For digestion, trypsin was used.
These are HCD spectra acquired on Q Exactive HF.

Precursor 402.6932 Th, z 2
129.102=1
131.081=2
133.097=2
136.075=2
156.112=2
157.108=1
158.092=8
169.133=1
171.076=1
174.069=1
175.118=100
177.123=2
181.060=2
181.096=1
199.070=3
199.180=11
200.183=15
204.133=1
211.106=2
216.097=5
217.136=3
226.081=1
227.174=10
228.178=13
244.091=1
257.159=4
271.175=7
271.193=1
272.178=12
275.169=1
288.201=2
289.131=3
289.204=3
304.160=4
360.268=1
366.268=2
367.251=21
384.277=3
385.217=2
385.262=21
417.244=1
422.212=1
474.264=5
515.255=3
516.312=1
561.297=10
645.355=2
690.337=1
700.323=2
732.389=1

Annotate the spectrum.
175.118 is y1; 561.297 is y5; 158.092 is y1-NH3; 474.264 is y4; 216.097 is a2; 304.160 is y2; 417.244 is y3; 226.081 is b2-H2O; 690.337 is y6; 157.108 is y1-H2O; 244.091 is b2

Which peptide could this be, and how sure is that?
NESGIER [99%]

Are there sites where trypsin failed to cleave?
No missed cleavages.